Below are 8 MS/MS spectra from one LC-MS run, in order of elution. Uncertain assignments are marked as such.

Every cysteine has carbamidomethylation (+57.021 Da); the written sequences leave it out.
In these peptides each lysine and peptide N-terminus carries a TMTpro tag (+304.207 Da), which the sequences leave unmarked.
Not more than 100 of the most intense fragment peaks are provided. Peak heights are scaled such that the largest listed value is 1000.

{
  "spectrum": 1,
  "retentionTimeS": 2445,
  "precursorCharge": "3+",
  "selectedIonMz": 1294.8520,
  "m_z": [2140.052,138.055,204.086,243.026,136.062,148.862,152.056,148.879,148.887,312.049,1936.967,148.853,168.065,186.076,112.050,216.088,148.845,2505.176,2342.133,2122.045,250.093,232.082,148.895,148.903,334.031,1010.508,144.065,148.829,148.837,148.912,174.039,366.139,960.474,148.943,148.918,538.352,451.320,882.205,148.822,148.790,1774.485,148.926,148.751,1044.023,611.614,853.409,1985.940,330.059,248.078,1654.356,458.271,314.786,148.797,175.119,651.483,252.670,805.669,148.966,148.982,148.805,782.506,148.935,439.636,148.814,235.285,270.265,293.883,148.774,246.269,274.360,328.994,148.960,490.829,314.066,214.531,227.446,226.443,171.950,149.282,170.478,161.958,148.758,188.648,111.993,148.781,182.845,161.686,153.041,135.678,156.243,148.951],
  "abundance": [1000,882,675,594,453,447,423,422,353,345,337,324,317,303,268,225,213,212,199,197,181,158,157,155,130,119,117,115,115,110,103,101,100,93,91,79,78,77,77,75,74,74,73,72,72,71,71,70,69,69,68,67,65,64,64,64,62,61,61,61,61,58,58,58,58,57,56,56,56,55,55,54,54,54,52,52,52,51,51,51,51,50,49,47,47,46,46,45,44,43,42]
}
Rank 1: unknown

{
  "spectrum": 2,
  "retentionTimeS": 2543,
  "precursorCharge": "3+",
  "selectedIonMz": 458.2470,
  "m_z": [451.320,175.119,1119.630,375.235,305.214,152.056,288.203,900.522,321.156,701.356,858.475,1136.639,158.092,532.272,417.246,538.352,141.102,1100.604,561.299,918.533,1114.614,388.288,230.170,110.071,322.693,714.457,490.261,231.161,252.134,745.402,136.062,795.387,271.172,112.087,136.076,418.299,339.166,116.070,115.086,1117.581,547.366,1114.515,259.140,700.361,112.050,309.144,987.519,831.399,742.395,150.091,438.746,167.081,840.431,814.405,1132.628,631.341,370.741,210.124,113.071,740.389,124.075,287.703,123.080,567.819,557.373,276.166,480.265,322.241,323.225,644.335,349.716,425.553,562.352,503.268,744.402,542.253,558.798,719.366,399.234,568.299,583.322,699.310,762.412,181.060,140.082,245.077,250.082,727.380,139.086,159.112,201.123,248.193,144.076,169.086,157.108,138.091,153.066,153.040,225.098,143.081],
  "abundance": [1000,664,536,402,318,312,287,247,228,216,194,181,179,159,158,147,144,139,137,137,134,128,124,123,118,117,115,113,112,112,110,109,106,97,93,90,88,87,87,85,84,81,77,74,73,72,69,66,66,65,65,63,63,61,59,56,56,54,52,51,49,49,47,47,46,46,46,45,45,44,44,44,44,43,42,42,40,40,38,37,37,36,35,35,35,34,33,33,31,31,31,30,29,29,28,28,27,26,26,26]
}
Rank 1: LRGT[Phospho]ADVTR (very strong, 99%)
Labelled peaks: 112.087 is imm R-NH3, 157.108 is y1-H2O, 158.092 is y1-NH3, 175.119 is y1, 259.140 is y2-NH3, 276.166 is y2, 287.703 is b2++, 305.214 is intact tag, 375.235 is y3, 418.299 is b1, 490.261 is y4, 557.373 is b2-NH3, 561.299 is y5, 644.335 is y6-H3PO4, 701.356 is y7-H3PO4, 714.457 is b4-H3PO4, 900.522 is b6-H3PO4

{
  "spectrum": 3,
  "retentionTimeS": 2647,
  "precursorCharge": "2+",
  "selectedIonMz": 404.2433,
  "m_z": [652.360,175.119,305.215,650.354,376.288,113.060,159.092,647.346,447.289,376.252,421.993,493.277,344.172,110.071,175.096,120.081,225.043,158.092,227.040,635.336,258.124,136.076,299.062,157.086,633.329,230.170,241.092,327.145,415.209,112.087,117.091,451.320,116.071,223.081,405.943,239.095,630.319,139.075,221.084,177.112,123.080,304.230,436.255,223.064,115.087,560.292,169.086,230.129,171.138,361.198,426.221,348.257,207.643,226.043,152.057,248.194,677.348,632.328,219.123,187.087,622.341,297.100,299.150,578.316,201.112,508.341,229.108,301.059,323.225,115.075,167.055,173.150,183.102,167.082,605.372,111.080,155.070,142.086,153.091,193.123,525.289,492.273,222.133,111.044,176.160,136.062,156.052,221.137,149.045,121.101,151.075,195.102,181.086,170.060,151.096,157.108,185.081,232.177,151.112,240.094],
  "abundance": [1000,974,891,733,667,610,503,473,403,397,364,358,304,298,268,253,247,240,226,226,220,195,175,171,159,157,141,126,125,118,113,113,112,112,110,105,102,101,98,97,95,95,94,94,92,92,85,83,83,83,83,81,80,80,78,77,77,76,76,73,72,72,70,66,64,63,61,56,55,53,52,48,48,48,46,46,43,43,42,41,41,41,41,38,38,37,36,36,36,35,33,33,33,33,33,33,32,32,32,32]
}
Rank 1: unknown

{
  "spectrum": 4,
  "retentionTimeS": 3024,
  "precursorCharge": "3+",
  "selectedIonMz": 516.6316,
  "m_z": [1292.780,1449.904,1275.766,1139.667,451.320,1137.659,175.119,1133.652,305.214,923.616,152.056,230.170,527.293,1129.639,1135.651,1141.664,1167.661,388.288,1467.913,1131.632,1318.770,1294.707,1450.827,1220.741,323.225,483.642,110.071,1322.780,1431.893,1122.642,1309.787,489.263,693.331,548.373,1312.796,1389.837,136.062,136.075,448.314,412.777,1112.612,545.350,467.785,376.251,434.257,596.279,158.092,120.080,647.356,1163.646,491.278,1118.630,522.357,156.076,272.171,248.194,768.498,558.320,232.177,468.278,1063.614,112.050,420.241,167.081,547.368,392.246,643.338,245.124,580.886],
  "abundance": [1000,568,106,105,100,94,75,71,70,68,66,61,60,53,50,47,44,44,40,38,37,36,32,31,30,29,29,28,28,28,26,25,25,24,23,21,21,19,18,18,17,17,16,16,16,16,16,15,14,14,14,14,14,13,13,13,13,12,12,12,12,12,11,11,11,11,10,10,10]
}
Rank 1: SKVPS[Phospho]VSR (moderate, 75%)
Labelled peaks: 158.092 is y1-NH3, 175.119 is y1, 245.124 is y2-NH3, 305.214 is intact tag, 392.246 is b1, 412.777 is b2++, 527.293 is y5-H3PO4, 545.350 is b5-H3PO4++, 923.616 is b3

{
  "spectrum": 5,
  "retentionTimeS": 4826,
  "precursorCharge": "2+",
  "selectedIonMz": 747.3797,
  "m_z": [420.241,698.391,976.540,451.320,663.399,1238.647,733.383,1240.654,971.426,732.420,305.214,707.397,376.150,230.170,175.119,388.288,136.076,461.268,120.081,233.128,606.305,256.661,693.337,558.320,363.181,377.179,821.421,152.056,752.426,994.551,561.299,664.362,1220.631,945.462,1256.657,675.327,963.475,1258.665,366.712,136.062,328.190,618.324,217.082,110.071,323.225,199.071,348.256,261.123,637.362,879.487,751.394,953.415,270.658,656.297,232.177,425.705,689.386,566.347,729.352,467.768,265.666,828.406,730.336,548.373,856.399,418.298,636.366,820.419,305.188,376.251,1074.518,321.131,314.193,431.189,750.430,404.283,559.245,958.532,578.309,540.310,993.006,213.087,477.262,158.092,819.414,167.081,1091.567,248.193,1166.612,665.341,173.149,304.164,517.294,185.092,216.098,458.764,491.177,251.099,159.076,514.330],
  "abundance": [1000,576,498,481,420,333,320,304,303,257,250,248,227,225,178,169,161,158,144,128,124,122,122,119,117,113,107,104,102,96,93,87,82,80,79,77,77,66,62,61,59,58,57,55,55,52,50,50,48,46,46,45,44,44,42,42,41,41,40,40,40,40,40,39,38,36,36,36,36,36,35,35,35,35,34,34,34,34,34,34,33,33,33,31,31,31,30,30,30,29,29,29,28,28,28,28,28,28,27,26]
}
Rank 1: DPFS[Phospho]PDK (strong, 85%)
Labelled peaks: 120.081 is imm F, 305.214 is intact tag, 366.712 is y4-H3PO4++, 420.241 is b1, 451.320 is y1, 517.294 is b2, 566.347 is y2, 636.366 is a3, 663.399 is y3, 664.362 is b3, 698.391 is parent-H3PO4++, 732.420 is y4-H3PO4, 733.383 is b4-H3PO4, 879.487 is y5-H3PO4, 945.462 is b6-H3PO4, 976.540 is y6-H3PO4, 1074.518 is y6

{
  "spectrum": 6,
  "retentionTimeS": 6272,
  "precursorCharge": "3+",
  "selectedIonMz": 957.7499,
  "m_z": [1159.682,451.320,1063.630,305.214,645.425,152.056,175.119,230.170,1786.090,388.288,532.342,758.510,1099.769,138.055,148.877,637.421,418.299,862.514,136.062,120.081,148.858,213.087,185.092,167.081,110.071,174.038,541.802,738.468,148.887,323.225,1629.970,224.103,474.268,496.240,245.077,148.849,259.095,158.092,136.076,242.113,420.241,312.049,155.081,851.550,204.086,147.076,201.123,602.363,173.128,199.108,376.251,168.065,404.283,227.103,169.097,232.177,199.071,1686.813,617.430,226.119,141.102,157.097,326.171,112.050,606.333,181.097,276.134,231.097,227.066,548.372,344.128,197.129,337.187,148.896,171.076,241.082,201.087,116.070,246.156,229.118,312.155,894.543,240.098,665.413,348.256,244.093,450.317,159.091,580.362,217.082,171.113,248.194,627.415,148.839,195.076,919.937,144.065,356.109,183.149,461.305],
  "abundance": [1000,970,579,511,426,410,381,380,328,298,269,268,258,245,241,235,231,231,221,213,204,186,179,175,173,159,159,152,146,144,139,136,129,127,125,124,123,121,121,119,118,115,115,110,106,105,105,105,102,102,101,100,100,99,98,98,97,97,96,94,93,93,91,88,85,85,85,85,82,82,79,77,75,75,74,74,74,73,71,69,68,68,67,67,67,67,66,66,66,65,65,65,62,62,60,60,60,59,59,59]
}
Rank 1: no reliable match

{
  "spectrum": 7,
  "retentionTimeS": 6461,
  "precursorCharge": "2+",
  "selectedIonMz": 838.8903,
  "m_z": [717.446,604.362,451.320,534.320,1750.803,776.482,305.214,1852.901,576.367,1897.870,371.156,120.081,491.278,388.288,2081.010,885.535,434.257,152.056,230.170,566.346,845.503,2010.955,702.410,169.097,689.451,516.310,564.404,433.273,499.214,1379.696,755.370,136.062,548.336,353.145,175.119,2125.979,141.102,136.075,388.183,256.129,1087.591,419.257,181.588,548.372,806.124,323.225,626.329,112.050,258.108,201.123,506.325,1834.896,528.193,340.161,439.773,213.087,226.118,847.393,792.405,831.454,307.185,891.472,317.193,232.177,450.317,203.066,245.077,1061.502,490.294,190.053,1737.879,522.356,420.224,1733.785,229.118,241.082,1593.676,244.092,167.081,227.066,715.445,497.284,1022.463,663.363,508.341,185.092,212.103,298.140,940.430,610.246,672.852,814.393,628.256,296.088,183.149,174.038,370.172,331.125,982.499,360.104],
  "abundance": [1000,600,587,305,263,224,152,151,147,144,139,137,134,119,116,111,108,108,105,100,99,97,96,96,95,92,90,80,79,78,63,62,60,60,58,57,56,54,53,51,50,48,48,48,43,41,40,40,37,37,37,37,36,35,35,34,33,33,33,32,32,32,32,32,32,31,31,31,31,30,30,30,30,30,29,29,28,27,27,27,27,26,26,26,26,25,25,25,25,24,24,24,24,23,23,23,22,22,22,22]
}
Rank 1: unknown

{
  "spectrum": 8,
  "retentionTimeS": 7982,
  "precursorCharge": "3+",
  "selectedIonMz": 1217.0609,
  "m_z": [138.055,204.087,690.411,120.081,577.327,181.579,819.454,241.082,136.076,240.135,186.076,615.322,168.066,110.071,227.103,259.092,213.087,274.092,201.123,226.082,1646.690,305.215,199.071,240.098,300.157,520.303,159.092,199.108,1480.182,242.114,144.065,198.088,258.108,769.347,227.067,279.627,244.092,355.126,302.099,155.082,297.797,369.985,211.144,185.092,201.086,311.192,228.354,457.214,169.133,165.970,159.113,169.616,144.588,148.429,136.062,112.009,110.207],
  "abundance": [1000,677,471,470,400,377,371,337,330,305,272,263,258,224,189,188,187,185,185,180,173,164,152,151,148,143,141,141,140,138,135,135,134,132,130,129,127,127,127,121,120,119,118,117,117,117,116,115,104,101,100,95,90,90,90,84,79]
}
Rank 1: unassigned

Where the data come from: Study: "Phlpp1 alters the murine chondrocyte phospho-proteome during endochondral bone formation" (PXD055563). Organism: Mus musculus. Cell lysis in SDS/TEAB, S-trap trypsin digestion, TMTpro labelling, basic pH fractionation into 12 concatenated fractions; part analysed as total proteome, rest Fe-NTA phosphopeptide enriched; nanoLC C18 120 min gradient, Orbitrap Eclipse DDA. The sample: material: chondrocytes; extract: phosphopeptide enriched (Fe-NTA); fraction: 06. Proteins were proteolysed with trypsin.